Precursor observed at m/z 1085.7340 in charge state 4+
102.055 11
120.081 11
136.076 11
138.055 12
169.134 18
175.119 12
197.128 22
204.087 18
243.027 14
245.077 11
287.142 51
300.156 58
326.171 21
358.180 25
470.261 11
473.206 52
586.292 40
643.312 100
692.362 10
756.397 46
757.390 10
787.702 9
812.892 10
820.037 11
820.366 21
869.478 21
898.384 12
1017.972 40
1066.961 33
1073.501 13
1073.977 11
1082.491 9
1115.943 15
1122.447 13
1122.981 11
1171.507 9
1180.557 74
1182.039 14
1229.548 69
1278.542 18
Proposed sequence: [+42.0106]-MLADLGLIGTIGEDDEVPVEPES[+79.9663]DS[+79.9663]GDEEEEGPIVLGRR
Estimated confidence: strong
Mods: acetylation on the N-terminus, phosphorylation on S23 and phosphorylation on S25 | Calculated mass: 4338.9016 Da | Mass error: +1.2 ppm | Share of listed intensity explained: 66% | Bonds covered: 11 of 38 | Protein: Probable ATP-dependent RNA helicase DDX27 (DDX27, Q96GQ7) | Protein positions: 1-39 | Observed mass: 4338.907 Da
Assignments: 643.31 = b6, 1229.55 = y22-H3PO4++, 300.16 = internal LAD, 473.21 = b4, 287.14 = b2, 756.40 = b7, 586.29 = b5, 1066.96 = y19-H3PO4++, 358.18 = b3, 197.13 = internal VP, 326.17 = internal EVP, 869.48 = b8, 169.13 = internal VP-CO, 1278.54 = y22++, 1115.94 = y19++, 175.12 = y1, 245.08 = internal ED, 102.06 = immonium E, 812.89 = y15-H3PO4++, 692.36 = y12++

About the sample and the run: Organism(s): Homo sapiens. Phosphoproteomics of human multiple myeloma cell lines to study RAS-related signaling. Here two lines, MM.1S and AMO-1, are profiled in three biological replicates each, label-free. Conditions of this sample: health: multiple myeloma; strain: AMO-1; extract: phosphopeptide enrichment (Fe3+-IMAC). Protein digestion was performed with trypsin. Fragmentation was carried out by HCD, with Q Exactive Plus as the instrument.